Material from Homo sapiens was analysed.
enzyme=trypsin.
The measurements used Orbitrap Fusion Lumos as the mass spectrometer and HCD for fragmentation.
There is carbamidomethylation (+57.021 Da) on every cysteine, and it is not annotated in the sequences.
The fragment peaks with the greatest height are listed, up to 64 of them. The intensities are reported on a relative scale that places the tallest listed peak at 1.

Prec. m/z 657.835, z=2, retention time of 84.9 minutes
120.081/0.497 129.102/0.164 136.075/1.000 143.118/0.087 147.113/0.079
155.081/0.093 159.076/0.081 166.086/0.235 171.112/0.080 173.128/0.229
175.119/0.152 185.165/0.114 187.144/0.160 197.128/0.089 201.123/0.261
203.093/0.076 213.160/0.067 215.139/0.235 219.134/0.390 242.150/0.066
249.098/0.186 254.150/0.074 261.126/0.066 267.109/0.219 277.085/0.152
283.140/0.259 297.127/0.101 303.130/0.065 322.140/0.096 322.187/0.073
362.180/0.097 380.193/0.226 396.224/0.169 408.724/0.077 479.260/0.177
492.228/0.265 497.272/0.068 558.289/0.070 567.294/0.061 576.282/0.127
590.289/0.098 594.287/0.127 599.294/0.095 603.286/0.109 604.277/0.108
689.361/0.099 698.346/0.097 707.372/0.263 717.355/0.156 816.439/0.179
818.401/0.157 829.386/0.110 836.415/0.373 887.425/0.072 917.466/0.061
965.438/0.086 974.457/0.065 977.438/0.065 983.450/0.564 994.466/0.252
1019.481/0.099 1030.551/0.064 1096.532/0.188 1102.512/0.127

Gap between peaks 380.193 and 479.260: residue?
Between the peaks lies a gap of 99.067, matching valine (V), for which the residue mass is 99.068.

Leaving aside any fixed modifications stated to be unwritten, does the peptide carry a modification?
Yes; oxidation on M8.

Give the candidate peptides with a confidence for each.
EHIVDLEM(+15.99)LTV (firm)

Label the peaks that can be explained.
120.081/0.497 [?] 129.102/0.164 [?] 136.075/1.000 [?] 143.118/0.087 [?] 147.113/0.079 [?]
155.081/0.093 [?] 159.076/0.081 [?] 166.086/0.235 [?] 171.112/0.080 [?] 173.128/0.229 [?]
175.119/0.152 [?] 185.165/0.114 [?] 187.144/0.160 [?] 197.128/0.089 [?] 201.123/0.261 [y2-H2O]
203.093/0.076 [?] 213.160/0.067 [?] 215.139/0.235 [?] 219.134/0.390 [y2] 242.150/0.066 [?]
249.098/0.186 [b2-H2O] 254.150/0.074 [?] 261.126/0.066 [?] 267.109/0.219 [b2] 277.085/0.152 [?]
283.140/0.259 [?] 297.127/0.101 [?] 303.130/0.065 [?] 322.140/0.096 [?] 322.187/0.073 [?]
362.180/0.097 [b3-H2O] 380.193/0.226 [b3] 396.224/0.169 [?] 408.724/0.077 [?] 479.260/0.177 [b4]
492.228/0.265 [b8 2+] 497.272/0.068 [?] 558.289/0.070 [?] 567.294/0.061 [?] 576.282/0.127 [b5-H2O]
590.289/0.098 [y5-H2O] 594.287/0.127 [b5] 599.294/0.095 [b10 2+] 603.286/0.109 [?] 604.277/0.108 [?]
689.361/0.099 [b6-H2O] 698.346/0.097 [?] 707.372/0.263 [b6] 717.355/0.156 [?] 816.439/0.179 [?]
818.401/0.157 [b7-H2O] 829.386/0.110 [?] 836.415/0.373 [b7] 887.425/0.072 [?] 917.466/0.061 [y8-H2O]
965.438/0.086 [b8-H2O] 974.457/0.065 [?] 977.438/0.065 [?] 983.450/0.564 [b8] 994.466/0.252 [?]
1019.481/0.099 [?] 1030.551/0.064 [y9-H2O] 1096.532/0.188 [b9] 1102.512/0.127 [?]

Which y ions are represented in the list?
y2.

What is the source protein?
EGF-containing fibulin-like extracellular matrix protein 1 (EFEMP1, Q12805), residues 460 to 470.

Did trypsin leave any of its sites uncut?
The peptide contains none.

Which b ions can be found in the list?
b2, b3, b4, b5, b6, b7, b8, b9 and b10.